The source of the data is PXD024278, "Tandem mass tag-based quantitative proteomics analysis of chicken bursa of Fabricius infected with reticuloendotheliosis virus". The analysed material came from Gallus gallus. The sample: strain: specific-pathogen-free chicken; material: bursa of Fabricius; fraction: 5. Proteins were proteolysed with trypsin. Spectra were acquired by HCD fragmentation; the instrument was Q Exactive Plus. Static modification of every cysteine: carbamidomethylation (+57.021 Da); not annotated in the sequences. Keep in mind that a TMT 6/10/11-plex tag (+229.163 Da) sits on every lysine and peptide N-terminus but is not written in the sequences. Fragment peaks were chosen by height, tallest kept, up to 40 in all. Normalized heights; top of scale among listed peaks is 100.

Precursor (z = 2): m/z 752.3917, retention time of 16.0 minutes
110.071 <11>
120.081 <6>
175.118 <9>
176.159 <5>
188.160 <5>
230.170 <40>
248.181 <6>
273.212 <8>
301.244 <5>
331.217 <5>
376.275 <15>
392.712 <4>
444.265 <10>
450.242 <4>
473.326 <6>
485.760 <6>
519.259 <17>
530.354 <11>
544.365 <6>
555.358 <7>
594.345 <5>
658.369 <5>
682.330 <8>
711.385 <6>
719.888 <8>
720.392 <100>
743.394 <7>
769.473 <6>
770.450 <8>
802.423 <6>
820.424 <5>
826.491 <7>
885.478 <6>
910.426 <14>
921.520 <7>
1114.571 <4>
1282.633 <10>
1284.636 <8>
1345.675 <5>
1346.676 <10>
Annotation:
ion	m/z
y1 +K	376.275
y3 +AM[+15.9949]	594.345
b3 +SSD	519.259
b4 +Y	682.330
b6 +ID	910.426
y6-CH4SO	921.520
parent-CH4SO++	720.392
parent-H2O++	743.394
whole tag	230.170
Shortlist:
* SSDYIDAM[+15.9949]K (0.99)
Formula: C59[13C]8H108N12[15N]2O22S
Bond coverage: 4 of 8
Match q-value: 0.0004
Protein match: NPC intracellular cholesterol transporter 1 (NPC1, A0A8V0XI63)
Protein's organism: Gallus gallus
Neutral mass: 1502.769 Da
Residues whose order the peaks leave open: S1-D3, I5-D6, A7-M8